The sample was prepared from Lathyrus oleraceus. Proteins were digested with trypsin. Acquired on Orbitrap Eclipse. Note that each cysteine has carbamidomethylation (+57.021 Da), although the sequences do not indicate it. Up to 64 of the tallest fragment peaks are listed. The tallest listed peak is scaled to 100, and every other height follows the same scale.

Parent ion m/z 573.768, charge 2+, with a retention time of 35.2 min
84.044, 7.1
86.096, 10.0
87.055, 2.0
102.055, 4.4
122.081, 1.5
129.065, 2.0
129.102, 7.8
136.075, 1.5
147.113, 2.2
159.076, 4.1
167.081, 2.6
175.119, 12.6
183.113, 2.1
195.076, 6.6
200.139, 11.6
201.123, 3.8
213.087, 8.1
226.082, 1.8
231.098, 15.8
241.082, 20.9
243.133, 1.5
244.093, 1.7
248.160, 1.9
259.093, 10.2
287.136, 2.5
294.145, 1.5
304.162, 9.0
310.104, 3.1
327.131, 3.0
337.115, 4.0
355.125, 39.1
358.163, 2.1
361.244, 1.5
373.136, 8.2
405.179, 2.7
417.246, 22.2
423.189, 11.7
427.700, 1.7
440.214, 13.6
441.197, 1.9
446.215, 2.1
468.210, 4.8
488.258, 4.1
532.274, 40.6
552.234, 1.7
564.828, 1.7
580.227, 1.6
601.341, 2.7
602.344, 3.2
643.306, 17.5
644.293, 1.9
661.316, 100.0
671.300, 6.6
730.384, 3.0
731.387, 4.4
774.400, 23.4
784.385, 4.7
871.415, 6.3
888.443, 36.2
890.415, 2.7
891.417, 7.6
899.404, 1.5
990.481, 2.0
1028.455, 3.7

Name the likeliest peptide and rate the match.
EENIEDIER [near certain]

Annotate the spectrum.
- E-H2O immonium, 84.044
- L/I immonium, 86.096
- N immonium, 87.055
- a_1, 102.055
- y_1, 175.119
- int. EN-H2O, 226.082
- a_2, 231.098
- b_2-H2O, 241.082
- int. IE, 243.133
- int. EN, 244.093
- b_2, 259.093
- y_2-NH3, 287.136
- y_2, 304.162
- b_3-H2O, 355.125
- int. IED, 358.163
- b_3, 373.136
- y_3, 417.246
- b_4-H2O, 468.210
- y_4, 532.274
- y_5-H2O, 643.306
- y_5-NH3, 644.293
- y_5, 661.316
- y_6, 774.400
- y_7-NH3, 871.415
- y_7, 888.443

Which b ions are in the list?
b2 and b3.

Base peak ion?
It is y_5 at m/z 661.316: the last 5 residues (EDIER), charge 1+.

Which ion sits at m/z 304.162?
You are looking at y_2 at m/z 304.162, which corresponds to the last 2 residues (ER), charge 1+.

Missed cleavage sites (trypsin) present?
No missed sites.